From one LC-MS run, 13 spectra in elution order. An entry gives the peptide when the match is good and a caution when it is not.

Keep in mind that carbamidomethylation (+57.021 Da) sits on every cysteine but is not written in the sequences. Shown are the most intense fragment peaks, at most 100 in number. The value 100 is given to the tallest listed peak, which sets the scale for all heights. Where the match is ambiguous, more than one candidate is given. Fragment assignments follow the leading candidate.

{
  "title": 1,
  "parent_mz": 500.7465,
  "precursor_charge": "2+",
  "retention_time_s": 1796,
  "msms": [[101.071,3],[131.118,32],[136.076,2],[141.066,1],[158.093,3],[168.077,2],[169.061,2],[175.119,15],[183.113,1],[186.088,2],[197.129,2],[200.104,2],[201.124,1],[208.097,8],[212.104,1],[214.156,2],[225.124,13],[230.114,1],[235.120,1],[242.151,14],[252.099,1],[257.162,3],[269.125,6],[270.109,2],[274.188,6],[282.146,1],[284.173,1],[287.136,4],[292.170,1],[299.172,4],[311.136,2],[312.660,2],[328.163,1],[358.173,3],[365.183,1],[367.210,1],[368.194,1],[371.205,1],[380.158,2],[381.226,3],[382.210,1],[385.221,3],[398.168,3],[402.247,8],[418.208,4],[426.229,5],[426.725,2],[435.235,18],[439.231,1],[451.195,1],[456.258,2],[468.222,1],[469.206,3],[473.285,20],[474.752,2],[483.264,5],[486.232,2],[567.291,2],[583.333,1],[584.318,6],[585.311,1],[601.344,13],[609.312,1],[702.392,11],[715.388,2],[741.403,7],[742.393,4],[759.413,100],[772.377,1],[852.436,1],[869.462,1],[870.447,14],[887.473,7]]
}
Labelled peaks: imm(Y) at 136.076; a2 at 201.124; y2 at 284.173; y3 at 381.226; y5 at 609.312; y6 at 772.377
Best candidate: IDYNNPHK, 90%
Probably mixed in: LQGTQAQVR/2 at m/z 500.78, with y1 at 175.119; b2 at 242.151; y2 at 274.188; b3 at 299.172; y3 at 402.247; y4 at 473.285; y5 at 601.344; y6 at 702.392; y7 at 759.413; y8 at 887.473

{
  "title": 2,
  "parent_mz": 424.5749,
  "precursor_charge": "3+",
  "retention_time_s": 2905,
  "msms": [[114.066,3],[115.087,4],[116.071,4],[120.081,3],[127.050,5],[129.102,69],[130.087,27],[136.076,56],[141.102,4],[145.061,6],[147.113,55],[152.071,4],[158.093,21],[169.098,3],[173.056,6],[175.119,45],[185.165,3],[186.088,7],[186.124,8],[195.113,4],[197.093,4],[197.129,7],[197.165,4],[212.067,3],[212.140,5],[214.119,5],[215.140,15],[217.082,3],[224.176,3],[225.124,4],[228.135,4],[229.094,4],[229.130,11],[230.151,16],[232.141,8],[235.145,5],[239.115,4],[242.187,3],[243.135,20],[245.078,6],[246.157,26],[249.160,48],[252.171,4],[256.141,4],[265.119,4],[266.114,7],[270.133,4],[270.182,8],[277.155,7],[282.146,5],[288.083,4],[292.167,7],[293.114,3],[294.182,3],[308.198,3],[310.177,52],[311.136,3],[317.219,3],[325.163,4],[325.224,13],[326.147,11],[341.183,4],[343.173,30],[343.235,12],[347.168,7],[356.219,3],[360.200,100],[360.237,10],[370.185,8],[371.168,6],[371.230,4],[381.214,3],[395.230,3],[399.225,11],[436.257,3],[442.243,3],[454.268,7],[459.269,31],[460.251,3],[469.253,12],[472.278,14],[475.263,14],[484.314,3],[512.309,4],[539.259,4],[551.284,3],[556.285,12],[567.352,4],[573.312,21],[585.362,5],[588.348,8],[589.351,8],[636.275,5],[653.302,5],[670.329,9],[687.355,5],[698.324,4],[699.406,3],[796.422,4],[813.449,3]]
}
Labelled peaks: y1-NH3 at 158.093; y1 at 175.119; b2-H2O at 212.140; y2-NH3 at 229.130; b2 at 230.151; y2 at 246.157; b3-H2O at 325.224; y3-NH3 at 343.173; b3 at 343.235; LEL internal at 356.219; y3 at 360.200; KLE internal at 371.230; y4-NH3 at 442.243; b4-H2O at 454.268; y4 at 459.269; b4 at 472.278; KLEL internal at 484.314; y5-NH3 at 556.285; b5-H2O at 567.352; y5 at 573.312; b5 at 585.362; y6-NH3 at 670.329; y6 at 687.355; b6 at 699.406; b7-NH3 at 796.422; b7 at 813.449
Best candidate: TKLELNNVNAR, 99%

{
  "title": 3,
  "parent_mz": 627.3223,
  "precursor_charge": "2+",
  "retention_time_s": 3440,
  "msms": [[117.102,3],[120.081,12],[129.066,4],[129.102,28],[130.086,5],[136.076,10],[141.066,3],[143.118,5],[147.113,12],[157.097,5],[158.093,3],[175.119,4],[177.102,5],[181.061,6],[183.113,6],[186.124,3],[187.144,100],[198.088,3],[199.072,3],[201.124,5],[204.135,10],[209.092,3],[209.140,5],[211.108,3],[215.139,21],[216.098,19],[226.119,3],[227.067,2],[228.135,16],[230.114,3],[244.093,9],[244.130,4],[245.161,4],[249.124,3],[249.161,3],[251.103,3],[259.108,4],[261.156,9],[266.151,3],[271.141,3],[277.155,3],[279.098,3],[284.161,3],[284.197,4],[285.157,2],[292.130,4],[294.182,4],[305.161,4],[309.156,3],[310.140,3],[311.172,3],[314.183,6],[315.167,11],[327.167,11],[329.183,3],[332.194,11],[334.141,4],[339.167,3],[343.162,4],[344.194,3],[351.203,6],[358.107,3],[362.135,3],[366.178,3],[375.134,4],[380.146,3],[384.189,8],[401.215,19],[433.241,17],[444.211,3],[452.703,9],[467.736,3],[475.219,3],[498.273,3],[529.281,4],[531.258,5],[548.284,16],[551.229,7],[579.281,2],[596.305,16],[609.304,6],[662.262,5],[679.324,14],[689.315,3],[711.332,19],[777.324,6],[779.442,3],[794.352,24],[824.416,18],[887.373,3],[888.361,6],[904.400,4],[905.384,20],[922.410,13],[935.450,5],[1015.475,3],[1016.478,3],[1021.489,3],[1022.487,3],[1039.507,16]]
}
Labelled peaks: y1-H2O at 129.102; y1-NH3 at 130.086; imm(Y) at 136.076; y1 at 147.113; y2-H2O at 186.124; a2 at 187.144; y2 at 204.135; b2 at 215.139; b3-H2O at 284.161; LSQ-H2O internal at 311.172; y3-H2O at 314.183; y3-NH3 at 315.167; LSQ internal at 329.183; y3 at 332.194; DYT-H2O internal at 362.135; DYT internal at 380.146; y4 at 433.241; SQLD internal at 444.211; y8-H2O²⁺ at 467.736; y5-NH3 at 579.281; y5 at 596.305; y6 at 711.332; y7 at 824.416; y8-NH3 at 935.450; y9-H2O at 1021.489; y9-NH3 at 1022.487; y9 at 1039.507
Best candidate: TLSQLDYTQGK, 99%

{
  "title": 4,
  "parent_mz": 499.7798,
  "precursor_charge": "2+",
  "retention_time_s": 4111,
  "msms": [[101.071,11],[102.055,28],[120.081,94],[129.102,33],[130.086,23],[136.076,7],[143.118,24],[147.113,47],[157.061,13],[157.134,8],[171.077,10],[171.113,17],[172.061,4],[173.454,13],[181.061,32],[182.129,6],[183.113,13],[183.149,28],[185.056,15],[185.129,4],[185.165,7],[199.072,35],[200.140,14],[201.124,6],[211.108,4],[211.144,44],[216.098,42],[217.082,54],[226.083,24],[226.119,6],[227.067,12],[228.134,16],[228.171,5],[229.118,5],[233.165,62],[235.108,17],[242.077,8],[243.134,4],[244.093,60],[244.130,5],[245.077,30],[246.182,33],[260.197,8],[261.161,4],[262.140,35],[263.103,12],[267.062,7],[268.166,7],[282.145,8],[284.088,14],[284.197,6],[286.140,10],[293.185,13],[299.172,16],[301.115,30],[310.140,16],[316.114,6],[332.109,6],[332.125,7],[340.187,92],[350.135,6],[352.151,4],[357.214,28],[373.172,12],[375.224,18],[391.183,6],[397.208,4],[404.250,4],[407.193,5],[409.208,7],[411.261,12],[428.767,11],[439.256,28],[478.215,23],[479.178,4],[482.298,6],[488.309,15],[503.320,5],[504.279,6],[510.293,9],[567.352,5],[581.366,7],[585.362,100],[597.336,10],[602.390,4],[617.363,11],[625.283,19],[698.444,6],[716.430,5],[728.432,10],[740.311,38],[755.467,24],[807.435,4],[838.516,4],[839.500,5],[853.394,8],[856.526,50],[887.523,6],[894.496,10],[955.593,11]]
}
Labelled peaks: imm(E) at 102.055; y1-H2O at 129.102; y1-NH3 at 130.086; y1 at 147.113; a2 at 216.098; b2-H2O at 226.083; b2-NH3 at 227.067; y2-H2O at 228.171; b2 at 244.093; y2 at 246.182; GLP internal at 268.166; b3-NH3 at 284.088; y5²⁺ at 293.185; b3 at 301.115; PLE internal at 340.187; y3-H2O at 357.214; y3 at 375.224; EGLP internal at 397.208; PLEV internal at 439.256; y4 at 488.309; y5-H2O at 567.352; y5 at 585.362; y6 at 698.444; y7 at 755.467
Best candidate: NEGLPLEVK, 99%
Probably mixed in: FIDFSEDK/2 at m/z 500.74, with b2 at 261.161; y2 at 262.140; y3 at 391.183; y4 at 478.215; y5 at 625.283; y6 at 740.311; y7 at 853.394

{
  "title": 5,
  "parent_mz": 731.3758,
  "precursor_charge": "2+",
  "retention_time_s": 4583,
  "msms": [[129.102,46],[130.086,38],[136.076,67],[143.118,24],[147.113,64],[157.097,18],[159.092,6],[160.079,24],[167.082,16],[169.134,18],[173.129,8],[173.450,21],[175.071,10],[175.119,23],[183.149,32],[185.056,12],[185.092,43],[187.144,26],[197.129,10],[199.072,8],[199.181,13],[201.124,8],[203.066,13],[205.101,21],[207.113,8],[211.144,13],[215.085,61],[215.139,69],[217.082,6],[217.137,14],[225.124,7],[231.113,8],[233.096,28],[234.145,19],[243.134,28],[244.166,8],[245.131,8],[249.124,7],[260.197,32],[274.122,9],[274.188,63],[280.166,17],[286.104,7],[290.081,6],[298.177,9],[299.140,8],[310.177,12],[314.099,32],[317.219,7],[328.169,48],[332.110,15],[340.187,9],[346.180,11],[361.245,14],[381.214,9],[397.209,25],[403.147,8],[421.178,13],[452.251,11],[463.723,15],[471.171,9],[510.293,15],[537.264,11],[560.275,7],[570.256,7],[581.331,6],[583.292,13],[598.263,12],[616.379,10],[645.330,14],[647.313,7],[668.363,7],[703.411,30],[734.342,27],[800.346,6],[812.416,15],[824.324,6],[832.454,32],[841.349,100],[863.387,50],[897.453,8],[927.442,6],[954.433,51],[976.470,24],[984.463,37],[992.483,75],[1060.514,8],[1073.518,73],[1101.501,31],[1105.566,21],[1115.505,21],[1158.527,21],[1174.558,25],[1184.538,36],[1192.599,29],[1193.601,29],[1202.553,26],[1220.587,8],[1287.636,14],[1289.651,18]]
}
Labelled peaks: y1-H2O at 129.102; y1-NH3 at 130.086; imm(Y) at 136.076; y1 at 147.113; y2 at 260.197; a2 at 299.140; y3 at 361.245; b6²⁺ at 421.178; b4 at 598.263; b6-NH3 at 824.324; b6 at 841.349; b7 at 954.433; b8 at 1101.501; a9 at 1174.558; b9-H2O at 1184.538; b9 at 1202.553
Best candidate: YYRDQDLFTIK, 99%
Probably mixed in: MTLMGDGSSALYSK/2 at m/z 730.84, with b2 at 233.096; y2 at 234.145; b3 at 346.180; y3 at 397.209; y4 at 510.293; y5 at 581.331; y6 at 668.363; y8 at 812.416; y9 at 927.442; y10 at 984.463; y11 at 1115.505

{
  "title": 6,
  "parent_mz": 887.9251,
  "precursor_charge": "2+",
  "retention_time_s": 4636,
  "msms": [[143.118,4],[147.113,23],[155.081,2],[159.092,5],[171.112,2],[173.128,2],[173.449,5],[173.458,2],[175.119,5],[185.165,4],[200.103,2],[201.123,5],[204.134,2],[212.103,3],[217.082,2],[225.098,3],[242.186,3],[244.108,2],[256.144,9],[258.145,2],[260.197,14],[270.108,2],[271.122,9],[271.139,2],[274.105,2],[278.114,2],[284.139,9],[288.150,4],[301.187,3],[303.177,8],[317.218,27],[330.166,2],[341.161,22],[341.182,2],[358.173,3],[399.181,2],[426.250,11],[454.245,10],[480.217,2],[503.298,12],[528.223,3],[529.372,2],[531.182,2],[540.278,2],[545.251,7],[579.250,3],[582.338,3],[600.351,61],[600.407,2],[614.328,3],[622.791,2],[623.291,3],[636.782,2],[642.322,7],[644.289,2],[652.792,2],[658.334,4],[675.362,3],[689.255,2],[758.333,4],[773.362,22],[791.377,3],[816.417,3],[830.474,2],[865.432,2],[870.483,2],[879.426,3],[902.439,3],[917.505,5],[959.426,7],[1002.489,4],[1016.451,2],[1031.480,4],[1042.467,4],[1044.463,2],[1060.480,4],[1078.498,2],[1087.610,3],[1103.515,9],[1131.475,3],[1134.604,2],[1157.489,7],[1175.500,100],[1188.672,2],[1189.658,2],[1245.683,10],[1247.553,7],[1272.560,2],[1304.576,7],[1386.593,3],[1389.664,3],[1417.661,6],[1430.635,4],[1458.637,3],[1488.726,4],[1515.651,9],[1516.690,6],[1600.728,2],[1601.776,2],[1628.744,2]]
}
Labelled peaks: GI-CO internal at 143.118; y1 at 147.113; imm(W) at 159.092; GI internal at 171.112; TD internal at 217.082; y2-H2O at 242.186; WG internal at 244.108; PW-CO internal at 256.144; y2 at 260.197; b2-NH3 at 271.122; PW internal at 284.139; b2 at 288.150; y3 at 317.218; PWG internal at 341.161; b3-NH3 at 399.181; PWGI internal at 454.245; b8²⁺ at 480.217; y4 at 503.298; b4-NH3 at 528.223; b4 at 545.251; b10-H2O²⁺ at 579.250; y5 at 600.351; b11²⁺ at 636.782; b5 at 658.334; b13²⁺ at 758.333; b6 at 773.362; b8 at 959.426; y9 at 1002.489; b9-H2O at 1042.467; b9 at 1060.480; b10-H2O at 1157.489; b10 at 1175.500; b11 at 1272.560; a12 at 1430.635; b12 at 1458.637; b13 at 1515.651; b14 at 1628.744
Best candidate: MRQELDDATDPWGIK, 99%

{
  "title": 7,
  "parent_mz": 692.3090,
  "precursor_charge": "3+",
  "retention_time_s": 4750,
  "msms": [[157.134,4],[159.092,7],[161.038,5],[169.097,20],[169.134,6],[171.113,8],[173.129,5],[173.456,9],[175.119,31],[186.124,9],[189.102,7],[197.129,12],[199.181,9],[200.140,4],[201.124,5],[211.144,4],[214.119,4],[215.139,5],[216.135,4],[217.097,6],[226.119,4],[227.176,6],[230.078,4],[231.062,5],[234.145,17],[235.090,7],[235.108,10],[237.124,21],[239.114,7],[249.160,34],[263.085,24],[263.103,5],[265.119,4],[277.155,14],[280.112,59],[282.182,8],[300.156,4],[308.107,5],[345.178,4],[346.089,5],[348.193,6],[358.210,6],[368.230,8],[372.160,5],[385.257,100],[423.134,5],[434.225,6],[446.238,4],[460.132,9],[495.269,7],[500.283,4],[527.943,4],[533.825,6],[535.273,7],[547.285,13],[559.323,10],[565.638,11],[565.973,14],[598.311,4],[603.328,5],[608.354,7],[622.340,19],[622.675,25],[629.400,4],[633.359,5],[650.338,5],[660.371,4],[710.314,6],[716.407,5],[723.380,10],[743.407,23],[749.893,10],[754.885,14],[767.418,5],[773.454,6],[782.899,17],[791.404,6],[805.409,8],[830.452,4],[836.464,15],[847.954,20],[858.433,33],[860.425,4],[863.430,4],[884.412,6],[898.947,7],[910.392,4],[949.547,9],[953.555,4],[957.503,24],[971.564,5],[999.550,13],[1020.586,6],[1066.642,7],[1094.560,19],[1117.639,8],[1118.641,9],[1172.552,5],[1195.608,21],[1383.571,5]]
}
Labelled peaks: y1 at 175.119; a2 at 280.112; b2 at 308.107; DDD internal at 346.089; y3-NH3 at 368.230; y3 at 385.257; b3 at 423.134; DDDN internal at 460.132; y4 at 500.283; y11²⁺ at 598.311; y7 at 743.407; y8 at 858.433; y16²⁺ at 884.412; y9 at 957.503; y10 at 1094.560; y11 at 1195.608
Best candidate: CFDDDNITHVDGSVDPLR, 99%
Probably mixed in: LYAAAGAEYRNWAVTAESK/3 at m/z 691.01, with y2 at 234.145; b2 at 277.155; b3 at 348.193; y4 at 434.225; y5 at 535.273; b6 at 547.285

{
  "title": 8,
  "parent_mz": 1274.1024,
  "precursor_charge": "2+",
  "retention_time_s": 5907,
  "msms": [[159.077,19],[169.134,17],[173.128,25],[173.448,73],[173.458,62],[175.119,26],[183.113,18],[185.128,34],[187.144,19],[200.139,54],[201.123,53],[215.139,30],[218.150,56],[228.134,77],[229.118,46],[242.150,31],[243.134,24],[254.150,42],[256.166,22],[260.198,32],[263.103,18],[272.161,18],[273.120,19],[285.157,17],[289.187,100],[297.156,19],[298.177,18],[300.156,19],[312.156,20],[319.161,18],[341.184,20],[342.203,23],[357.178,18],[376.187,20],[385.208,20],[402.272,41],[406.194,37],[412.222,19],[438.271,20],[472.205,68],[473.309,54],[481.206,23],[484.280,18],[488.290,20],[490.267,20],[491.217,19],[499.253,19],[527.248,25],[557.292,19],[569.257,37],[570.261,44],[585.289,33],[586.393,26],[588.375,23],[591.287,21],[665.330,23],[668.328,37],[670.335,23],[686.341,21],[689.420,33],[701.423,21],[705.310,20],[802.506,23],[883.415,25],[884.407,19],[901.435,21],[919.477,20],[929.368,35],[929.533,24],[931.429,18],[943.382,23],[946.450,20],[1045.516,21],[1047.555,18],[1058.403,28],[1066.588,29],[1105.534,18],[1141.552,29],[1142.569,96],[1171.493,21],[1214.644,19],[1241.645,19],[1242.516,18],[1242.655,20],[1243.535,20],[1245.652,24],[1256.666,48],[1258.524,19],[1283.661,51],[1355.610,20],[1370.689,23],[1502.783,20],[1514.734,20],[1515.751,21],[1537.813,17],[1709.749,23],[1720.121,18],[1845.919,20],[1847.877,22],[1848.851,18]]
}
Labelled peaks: b2 at 159.077; y2-H2O at 200.139; y2-NH3 at 201.123; y2 at 218.150; b3-H2O at 254.150; b3 at 272.161; y3 at 289.187; y4 at 402.272; y5 at 473.309; b6-NH3 at 527.248; y6 at 586.393; y7 at 701.423; y9 at 929.533; y10 at 1066.588
Best candidate: ASINGTCSIEGDEFHDIDIAIAAK, 90%

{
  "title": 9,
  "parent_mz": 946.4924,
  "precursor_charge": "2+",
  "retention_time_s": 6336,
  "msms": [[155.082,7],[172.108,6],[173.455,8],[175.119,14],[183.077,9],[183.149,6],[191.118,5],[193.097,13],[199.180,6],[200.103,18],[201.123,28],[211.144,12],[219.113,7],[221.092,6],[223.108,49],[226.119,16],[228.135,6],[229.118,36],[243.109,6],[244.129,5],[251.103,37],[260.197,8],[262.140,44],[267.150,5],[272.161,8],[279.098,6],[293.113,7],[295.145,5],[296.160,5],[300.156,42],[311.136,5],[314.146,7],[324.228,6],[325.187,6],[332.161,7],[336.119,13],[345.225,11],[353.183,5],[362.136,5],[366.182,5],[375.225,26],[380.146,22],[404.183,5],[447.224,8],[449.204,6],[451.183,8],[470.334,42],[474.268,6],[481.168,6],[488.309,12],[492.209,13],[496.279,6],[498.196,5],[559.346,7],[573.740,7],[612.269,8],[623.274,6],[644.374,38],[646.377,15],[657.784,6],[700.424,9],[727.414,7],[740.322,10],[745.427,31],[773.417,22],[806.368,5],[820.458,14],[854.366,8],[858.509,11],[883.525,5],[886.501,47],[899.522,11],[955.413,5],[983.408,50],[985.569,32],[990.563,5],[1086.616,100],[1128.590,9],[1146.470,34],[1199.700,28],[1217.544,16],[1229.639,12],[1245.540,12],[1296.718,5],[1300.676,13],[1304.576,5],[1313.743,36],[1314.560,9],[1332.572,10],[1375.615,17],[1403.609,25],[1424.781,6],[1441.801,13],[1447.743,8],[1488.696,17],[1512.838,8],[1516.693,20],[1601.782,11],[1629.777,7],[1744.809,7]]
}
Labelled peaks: y1 at 175.119; a2 at 223.108; b2 at 251.103; AQN internal at 314.146; y3 at 345.225; b3-H2O at 362.136; b3 at 380.146; b4 at 451.183; y4 at 474.268; YEAQ internal at 492.209; y6 at 644.374; y7 at 773.417; b7 at 806.368; y8 at 886.501; y9 at 985.569; y10 at 1086.616; y11 at 1199.700; y12-NH3 at 1296.718; y12 at 1313.743; y13-NH3 at 1424.781; y13 at 1441.801; y14 at 1512.838; b15-NH3 at 1601.782
Best candidate: SYEAQNITVLEGLEAVR, 99%
Probably mixed in: DIAFFATNDAQTEPLLK/2 at m/z 947.48, with b2 at 229.118; y2 at 260.197; b3 at 300.156; b4 at 447.224; y4 at 470.334; y6 at 700.424; y8 at 899.522; y10 at 1128.590; y11 at 1229.639; y12 at 1300.676; y13 at 1447.743

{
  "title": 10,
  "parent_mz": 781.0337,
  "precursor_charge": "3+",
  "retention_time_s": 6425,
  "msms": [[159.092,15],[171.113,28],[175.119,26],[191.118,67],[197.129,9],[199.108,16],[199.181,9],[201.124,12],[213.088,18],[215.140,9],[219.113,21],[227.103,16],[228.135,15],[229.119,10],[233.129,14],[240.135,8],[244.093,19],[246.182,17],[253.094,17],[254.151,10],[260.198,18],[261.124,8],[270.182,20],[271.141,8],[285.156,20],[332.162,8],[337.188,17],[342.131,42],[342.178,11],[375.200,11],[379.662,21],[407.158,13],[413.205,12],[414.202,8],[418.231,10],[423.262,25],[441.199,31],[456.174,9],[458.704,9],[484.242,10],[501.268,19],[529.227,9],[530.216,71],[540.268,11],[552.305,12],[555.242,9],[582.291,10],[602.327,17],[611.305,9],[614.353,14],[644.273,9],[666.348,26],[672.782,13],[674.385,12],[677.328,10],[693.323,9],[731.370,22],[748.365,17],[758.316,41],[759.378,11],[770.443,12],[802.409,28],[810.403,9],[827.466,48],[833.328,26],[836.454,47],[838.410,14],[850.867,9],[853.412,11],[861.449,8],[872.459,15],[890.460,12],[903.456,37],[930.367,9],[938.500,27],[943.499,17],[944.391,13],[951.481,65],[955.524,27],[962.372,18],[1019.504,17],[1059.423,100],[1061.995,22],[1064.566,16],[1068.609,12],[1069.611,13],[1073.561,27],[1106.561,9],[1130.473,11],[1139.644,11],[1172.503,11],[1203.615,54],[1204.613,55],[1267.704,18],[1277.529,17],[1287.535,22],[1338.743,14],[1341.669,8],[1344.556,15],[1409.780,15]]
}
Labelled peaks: imm(W) at 159.092; a2 at 191.118; b2 at 219.113; y2 at 260.198; y3 at 423.262; y4 at 552.305; y5 at 666.348; y7 at 836.454; y8 at 951.481; y17²⁺ at 1061.995; y9 at 1064.566; b10 at 1277.529
Best candidate: FAPEMREDWDIDGLNEYLK, 90%
Probably mixed in: GVLIATEPGVTVPYALNNLQDR/3 at m/z 780.75, with y1 at 175.119; b3 at 270.182; y6 at 759.378; y7 at 872.459; y8 at 943.499; y9 at 1106.561; y10 at 1203.615

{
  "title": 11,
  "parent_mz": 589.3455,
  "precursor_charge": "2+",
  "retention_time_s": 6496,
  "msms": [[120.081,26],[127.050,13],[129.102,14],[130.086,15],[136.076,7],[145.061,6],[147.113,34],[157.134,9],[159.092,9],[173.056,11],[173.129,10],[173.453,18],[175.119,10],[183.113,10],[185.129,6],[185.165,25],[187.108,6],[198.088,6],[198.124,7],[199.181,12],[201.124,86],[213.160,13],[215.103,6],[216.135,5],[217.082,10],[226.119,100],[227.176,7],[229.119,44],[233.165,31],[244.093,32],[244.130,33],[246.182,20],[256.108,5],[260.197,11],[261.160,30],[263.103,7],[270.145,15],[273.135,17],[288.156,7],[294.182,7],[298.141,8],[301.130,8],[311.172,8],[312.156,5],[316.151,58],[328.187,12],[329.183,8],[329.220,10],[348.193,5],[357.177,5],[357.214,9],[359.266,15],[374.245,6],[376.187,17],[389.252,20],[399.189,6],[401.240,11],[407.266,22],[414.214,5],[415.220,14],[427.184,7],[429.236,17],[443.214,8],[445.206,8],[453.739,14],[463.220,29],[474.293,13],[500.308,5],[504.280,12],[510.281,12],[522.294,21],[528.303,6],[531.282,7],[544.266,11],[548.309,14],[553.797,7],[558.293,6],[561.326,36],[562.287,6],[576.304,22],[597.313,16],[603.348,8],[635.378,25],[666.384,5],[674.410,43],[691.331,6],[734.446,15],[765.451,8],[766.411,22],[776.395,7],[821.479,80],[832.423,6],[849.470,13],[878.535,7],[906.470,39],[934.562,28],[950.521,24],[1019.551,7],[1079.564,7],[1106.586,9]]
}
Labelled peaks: imm(F) at 120.081; b2-H2O at 127.050; y1-H2O at 129.102; y1-NH3 at 130.086; b2 at 145.061; y1 at 147.113; a3 at 216.135; b3-H2O at 226.119; b3 at 244.130; y2 at 246.182; LSD-H2O internal at 298.141; LSD internal at 316.151; DLV internal at 328.187; a4 at 329.220; FLS internal at 348.193; b4 at 357.214; y3 at 359.266; IFL internal at 374.245; SDLV internal at 415.220; LSDL internal at 429.236; FLSD internal at 463.220; y4 at 474.293; b5 at 504.280; y5 at 561.326; y6 at 674.410; y7 at 821.479; y8 at 934.562
Best candidate: GSVIFLSDLVK, 99%
Probably mixed in: VETDVLDFLK/2 at m/z 589.82, with b2 at 229.119; y2 at 260.197; y3 at 407.266; y4 at 522.294; b5 at 544.266; y5 at 635.378; y6 at 734.446; y7 at 849.470; y8 at 950.521; y9 at 1079.564

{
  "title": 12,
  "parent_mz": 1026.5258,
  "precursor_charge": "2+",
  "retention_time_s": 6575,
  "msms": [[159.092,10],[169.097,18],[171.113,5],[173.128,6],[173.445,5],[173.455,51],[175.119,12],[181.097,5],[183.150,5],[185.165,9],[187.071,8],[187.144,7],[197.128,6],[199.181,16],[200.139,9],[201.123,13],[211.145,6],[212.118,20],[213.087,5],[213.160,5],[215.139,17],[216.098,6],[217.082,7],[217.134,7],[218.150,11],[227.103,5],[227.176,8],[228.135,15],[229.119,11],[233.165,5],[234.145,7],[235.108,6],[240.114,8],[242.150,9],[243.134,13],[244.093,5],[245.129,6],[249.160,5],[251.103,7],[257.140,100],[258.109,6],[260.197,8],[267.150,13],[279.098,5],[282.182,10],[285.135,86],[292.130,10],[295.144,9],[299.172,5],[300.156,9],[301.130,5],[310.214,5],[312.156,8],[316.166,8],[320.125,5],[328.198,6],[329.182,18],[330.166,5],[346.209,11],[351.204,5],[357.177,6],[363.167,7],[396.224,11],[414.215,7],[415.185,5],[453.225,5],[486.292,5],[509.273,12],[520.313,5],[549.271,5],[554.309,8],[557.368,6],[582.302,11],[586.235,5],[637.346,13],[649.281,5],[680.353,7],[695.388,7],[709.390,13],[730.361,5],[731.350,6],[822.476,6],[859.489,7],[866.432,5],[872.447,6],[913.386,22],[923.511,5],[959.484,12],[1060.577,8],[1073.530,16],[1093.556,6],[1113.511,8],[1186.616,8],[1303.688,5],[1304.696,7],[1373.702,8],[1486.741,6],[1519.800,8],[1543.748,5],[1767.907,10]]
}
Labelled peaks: imm(W) at 159.092; y2-H2O at 200.139; y2-NH3 at 201.123; y2 at 218.150; a2 at 257.140; PAI internal at 282.182; b2 at 285.135; AIN internal at 299.172; FPA internal at 316.166; y3-H2O at 328.198; y3-NH3 at 329.182; y3 at 346.209; YQA internal at 363.167; PAIN internal at 396.224; INW internal at 414.215; b4 at 453.225; y4 at 509.273; PAINW internal at 582.302; b6 at 680.353; PAINWL internal at 695.388; y6 at 709.390; b7 at 866.432; y7 at 872.447; y8 at 959.484; y9 at 1073.530; b9 at 1093.556; y10 at 1186.616; y12 at 1486.741; y15 at 1767.907
Best candidate: HFPAINWLNSYSLYQAK, 99%

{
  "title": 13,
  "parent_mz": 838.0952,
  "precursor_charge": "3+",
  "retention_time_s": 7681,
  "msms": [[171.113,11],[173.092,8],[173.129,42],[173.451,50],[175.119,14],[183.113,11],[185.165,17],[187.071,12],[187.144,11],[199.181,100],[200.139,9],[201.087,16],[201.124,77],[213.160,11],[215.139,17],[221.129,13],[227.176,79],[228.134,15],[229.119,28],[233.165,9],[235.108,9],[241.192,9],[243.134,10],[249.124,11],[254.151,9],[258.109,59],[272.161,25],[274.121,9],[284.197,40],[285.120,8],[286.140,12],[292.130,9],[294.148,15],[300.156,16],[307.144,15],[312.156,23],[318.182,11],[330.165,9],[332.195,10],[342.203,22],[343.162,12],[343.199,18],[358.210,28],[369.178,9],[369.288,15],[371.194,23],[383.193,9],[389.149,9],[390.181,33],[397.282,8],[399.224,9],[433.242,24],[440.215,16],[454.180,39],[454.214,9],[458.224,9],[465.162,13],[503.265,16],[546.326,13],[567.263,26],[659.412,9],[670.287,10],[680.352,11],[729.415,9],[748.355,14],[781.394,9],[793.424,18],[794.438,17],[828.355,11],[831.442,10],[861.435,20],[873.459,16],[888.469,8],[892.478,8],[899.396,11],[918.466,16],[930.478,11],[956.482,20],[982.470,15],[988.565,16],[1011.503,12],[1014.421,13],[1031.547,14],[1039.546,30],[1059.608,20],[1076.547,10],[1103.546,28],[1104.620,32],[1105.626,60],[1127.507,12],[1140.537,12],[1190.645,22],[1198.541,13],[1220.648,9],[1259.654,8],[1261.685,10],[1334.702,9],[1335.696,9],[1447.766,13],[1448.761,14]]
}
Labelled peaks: a2 at 199.181; b2 at 227.176; LGT-H2O internal at 254.151; LGT internal at 272.161; b3 at 284.197; DLG internal at 286.140; y2 at 294.148; GIF internal at 318.182; IDL internal at 342.203; a4 at 369.288; y3-CH4SO at 390.181; b4 at 397.282; DLGI internal at 399.224; y3 at 454.180; FSDD internal at 465.162; y4-CH4SO at 503.265; y4 at 567.263; y5 at 680.352; y6 at 781.394; y7-CH4SO at 831.442; b8 at 861.435; y8-CH4SO at 918.466; y8 at 982.470; b10 at 1031.547; y10-CH4SO at 1076.547; y10 at 1140.537; b12 at 1259.654
Best candidate: LLGIFSDDLGIDLGTSNTLICM(+15.99)K, 50%; ILGIFSDDLGIDLGTSNTLICM(+15.99)K, 50%
Leucine and isoleucine cannot be told apart here.

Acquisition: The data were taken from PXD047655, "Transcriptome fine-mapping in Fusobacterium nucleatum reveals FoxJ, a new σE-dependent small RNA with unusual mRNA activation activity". The sample was obtained from Fusobacterium nucleatum subsp. nucleatum ATCC 23726. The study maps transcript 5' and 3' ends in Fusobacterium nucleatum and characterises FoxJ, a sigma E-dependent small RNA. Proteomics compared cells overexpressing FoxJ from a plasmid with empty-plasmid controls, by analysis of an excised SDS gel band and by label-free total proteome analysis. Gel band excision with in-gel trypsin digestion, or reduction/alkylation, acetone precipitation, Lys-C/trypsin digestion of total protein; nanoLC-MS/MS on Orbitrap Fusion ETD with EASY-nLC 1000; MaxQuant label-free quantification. The sample: strain: ATCC 23726; material: cells; genome: NZ_CP028109.1. Proteins were subjected to digestion with trypsin. MS instrument: Orbitrap Fusion | fragmentation: HCD.